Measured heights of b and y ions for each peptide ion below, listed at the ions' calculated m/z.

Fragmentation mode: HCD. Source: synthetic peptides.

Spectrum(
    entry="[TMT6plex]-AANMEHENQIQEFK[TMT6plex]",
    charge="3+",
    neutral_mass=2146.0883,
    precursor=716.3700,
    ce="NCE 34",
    mzs=np.array([301.207, 372.244, 376.276, 442.218, 486.287, 506.740, 523.344, 563.761, 617.328, 627.790, 652.387, 684.332, 701.370, 746.370, 748.362, 780.445, 812.883, 883.429, 893.529, 1012.472, 1021.588, 1126.515, 1135.631, 1264.673]),
    intensities=np.array([9, 7, 48, 74, 27, 63, 55, 69, 27, 66, 46, 11, 4, 100, 20, 73, 3, 14, 27, 4, 6, 2, 6, 3]),
    ion=["b1", "b2", "y1", "b6++", "b3", "b7++", "y2", "b8++", "b4", "b9++", "y3", "b10++", "y9++", "b5", "b11++", "y4", "b12++", "b6", "y5", "b7", "y6", "b8", "y7", "y8"]
)

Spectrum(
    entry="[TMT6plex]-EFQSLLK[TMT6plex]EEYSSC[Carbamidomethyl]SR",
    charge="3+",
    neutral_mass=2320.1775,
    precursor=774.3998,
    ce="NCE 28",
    mzs=np.array([175.119, 262.151, 359.213, 422.182, 506.281, 509.214, 596.246, 634.340, 652.903, 687.830, 717.424, 721.372, 744.372, 759.309, 781.945, 800.914, 834.456, 844.430, 863.477, 888.352, 906.993, 908.459, 947.540, 950.509, 981.993, 1017.394, 1030.524, 1074.040, 1374.652, 1687.852]),
    intensities=np.array([81, 17, 88, 8, 41, 8, 25, 56, 90, 39, 63, 57, 62, 65, 100, 21, 66, 41, 43, 60, 27, 39, 45, 16, 85, 50, 21, 87, 20, 12]),
    ion=["y1", "y2", "b1", "y3", "b2", "y4", "y5", "b3", "b7++", "y9++", "b8++", "b4", "y10++", "y6", "b9++", "y11++", "b5", "y12++", "b10++", "y7", "b11++", "y13++", "b6", "b12++", "y14++", "y8", "b13++", "b14++", "y9", "y12"]
)

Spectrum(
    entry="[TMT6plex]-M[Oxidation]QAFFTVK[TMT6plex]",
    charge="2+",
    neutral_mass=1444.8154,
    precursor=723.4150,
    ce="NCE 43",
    mzs=np.array([376.276, 377.206, 475.344, 505.264, 576.301, 576.392, 723.460, 870.529, 941.566, 971.486, 1069.624]),
    intensities=np.array([100, 13, 49, 7, 6, 39, 28, 17, 14, 2, 5]),
    ion=["y1", "b1", "y2", "b2", "b3", "y3", "y4", "y5", "y6", "b6", "y7"]
)

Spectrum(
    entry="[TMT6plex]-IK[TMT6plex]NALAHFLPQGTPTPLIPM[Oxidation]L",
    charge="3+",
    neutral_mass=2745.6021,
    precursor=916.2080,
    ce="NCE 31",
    mzs=np.array([279.137, 343.254, 376.190, 489.274, 535.360, 603.890, 677.424, 699.411, 733.966, 846.522, 875.032, 925.556, 998.676, 1024.606, 1069.713, 1129.675, 1186.217, 1206.772, 1353.841, 1466.925]),
    intensities=np.array([12, 1, 100, 2, 2, 7, 15, 2, 26, 6, 4, 12, 2, 11, 4, 19, 14, 4, 5, 13]),
    ion=["y2", "b1", "y3", "y4", "b6++", "b7++", "b8++", "y6", "b9++", "b11++", "b12++", "b13++", "b5", "b15++", "b6", "b17++", "b18++", "b7", "b8", "b9"]
)

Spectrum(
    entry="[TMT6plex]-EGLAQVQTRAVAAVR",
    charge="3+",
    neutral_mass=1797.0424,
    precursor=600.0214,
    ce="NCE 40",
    mzs=np.array([175.119, 274.187, 345.224, 359.213, 515.330, 529.318, 535.825, 586.367, 599.854, 600.355, 606.849, 635.373, 642.367, 691.915, 720.426, 727.420, 728.414, 762.938, 812.473, 827.482, 955.541]),
    intensities=np.array([36, 1, 1, 10, 4, 18, 1, 8, 44, 100, 4, 2, 3, 7, 8, 14, 17, 11, 4, 6, 4]),
    ion=["y1", "y2", "y3", "b1", "y5", "b3", "y10++", "y6", "y11++", "b4", "b9++", "y12++", "b10++", "y13++", "y14++", "b12++", "b5", "b13++", "b14++", "b6", "b7"]
)

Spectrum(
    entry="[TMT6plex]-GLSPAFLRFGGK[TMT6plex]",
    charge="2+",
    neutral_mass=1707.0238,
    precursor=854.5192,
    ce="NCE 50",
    mzs=np.array([287.192, 376.276, 400.276, 433.297, 487.308, 490.319, 584.361, 637.387, 655.398, 802.466, 915.550, 1221.731]),
    intensities=np.array([100, 16, 48, 8, 57, 14, 4, 14, 33, 16, 5, 2]),
    ion=["b1", "y1", "b2", "y2", "b3", "y3", "b4", "y4", "b5", "b6", "b7", "y9"]
)

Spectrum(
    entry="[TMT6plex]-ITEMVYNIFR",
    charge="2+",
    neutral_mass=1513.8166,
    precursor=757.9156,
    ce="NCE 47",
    mzs=np.array([175.119, 322.187, 343.254, 435.271, 444.302, 549.314, 573.345, 704.385, 712.378, 803.453, 811.446, 942.487, 966.517, 1080.560, 1172.577]),
    intensities=np.array([82, 17, 39, 12, 20, 5, 93, 100, 8, 50, 5, 8, 11, 7, 3]),
    ion=["y1", "y2", "b1", "y3", "b2", "y4", "b3", "b4", "y5", "b5", "y6", "y7", "b6", "b7", "y9"]
)

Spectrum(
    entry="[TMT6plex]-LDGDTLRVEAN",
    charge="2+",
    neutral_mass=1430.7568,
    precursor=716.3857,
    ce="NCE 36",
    mzs=np.array([133.061, 204.098, 333.140, 343.254, 432.209, 458.281, 500.785, 515.303, 550.319, 588.310, 614.840, 630.330, 650.359, 701.394, 731.377, 802.442, 844.461, 917.469, 974.490, 1089.517]),
    intensities=np.array([9, 6, 2, 36, 2, 91, 51, 6, 6, 5, 61, 100, 21, 8, 54, 66, 17, 3, 47, 21]),
    ion=["y1", "y2", "y3", "b1", "y4", "b2", "b7++", "b3", "b8++", "y5", "b9++", "b4", "b10++", "y6", "b5", "y7", "b6", "y8", "y9", "y10"]
)

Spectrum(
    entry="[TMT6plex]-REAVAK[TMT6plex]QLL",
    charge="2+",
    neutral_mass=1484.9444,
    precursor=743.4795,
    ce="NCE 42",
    mzs=np.array([386.271, 401.273, 515.314, 557.361, 586.351, 621.390, 677.932, 685.419, 730.502, 756.457, 801.540, 900.608, 971.645, 1100.688]),
    intensities=np.array([68, 19, 26, 74, 23, 100, 35, 16, 23, 38, 29, 10, 20, 24]),
    ion=["b1", "y5++", "b2", "b6++", "b3", "b7++", "b8++", "b4", "y4", "b5", "y5", "y6", "y7", "y8"]
)

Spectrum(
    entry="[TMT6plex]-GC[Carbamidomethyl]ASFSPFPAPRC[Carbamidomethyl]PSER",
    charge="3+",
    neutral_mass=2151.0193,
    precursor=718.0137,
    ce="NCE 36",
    mzs=np.array([175.119, 287.192, 304.162, 447.222, 451.219, 488.246, 518.259, 535.264, 605.291, 648.277, 657.325, 700.841, 752.360, 752.882, 774.375, 817.891, 832.897, 839.392, 853.409, 901.431, 924.940, 933.425, 936.445, 989.461, 1069.521, 1083.513, 1251.603]),
    intensities=np.array([100, 10, 5, 12, 11, 15, 22, 19, 45, 14, 17, 7, 43, 7, 9, 17, 6, 92, 12, 7, 6, 13, 4, 51, 11, 31, 5]),
    ion=["y1", "b1", "y2", "b2", "y7++", "y4", "b3", "y9++", "b4", "y5", "y11++", "y12++", "b5", "b12++", "y13++", "y14++", "b13++", "b6", "y15++", "y7", "b15++", "y16++", "b7", "b16++", "y9", "b8", "b10"]
)

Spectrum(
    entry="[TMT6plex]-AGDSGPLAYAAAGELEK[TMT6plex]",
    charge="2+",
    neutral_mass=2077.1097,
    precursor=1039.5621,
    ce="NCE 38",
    mzs=np.array([301.207, 358.229, 376.276, 473.256, 505.318, 560.288, 617.309, 618.402, 714.362, 747.445, 804.466, 827.446, 875.504, 898.483, 946.541, 1017.578, 1061.547, 1132.584, 1180.641, 1203.621, 1251.678, 1274.658, 1331.679, 1364.762, 1460.722, 1461.815, 1518.837, 1605.869]),
    intensities=np.array([21, 10, 59, 100, 23, 19, 24, 22, 7, 5, 22, 25, 18, 31, 17, 18, 16, 12, 12, 9, 7, 5, 2, 1, 4, 4, 1, 4]),
    ion=["b1", "b2", "y1", "b3", "y2", "b4", "b5", "y3", "b6", "y4", "y5", "b7", "y6", "b8", "y7", "y8", "b9", "b10", "y9", "b11", "y10", "b12", "b13", "y11", "b14", "y12", "y13", "y14"]
)

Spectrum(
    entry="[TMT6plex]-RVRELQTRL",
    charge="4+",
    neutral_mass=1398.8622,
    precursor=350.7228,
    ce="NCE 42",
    mzs=np.array([132.102, 193.639, 214.485, 243.174, 257.499, 288.203, 295.194, 321.224, 337.880, 385.745, 386.271, 389.251, 442.287, 458.272, 485.340, 506.317, 507.806, 517.309, 556.841, 630.393, 759.436]),
    intensities=np.array([16, 100, 40, 12, 50, 43, 14, 26, 12, 19, 19, 84, 48, 9, 33, 9, 7, 72, 12, 16, 5]),
    ion=["y1", "b1++", "b3+++", "b2++", "b4+++", "y2", "b5+++", "b3++", "b6+++", "b4++", "b1", "y3", "b5++", "y7++", "b2", "b6++", "y8++", "y4", "b7++", "y5", "y6"]
)

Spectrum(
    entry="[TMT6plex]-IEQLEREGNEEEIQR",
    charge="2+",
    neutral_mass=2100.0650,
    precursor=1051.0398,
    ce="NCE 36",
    mzs=np.array([175.119, 303.178, 343.254, 416.262, 472.297, 545.304, 600.355, 630.302, 674.347, 713.440, 778.891, 815.395, 842.482, 843.413, 899.955, 963.984, 974.454, 998.583, 1103.496, 1127.626, 1259.597, 1427.733, 1556.775, 1685.818, 1926.961]),
    intensities=np.array([100, 22, 33, 56, 44, 44, 33, 22, 44, 22, 11, 56, 44, 67, 33, 44, 44, 11, 33, 11, 22, 22, 11, 22, 11]),
    ion=["y1", "y2", "b1", "y3", "b2", "y4", "b3", "y10++", "y5", "b4", "b11++", "y13++", "b5", "b12++", "b13++", "b14++", "y8", "b6", "y9", "b7", "y10", "b10", "b11", "b12", "b14"]
)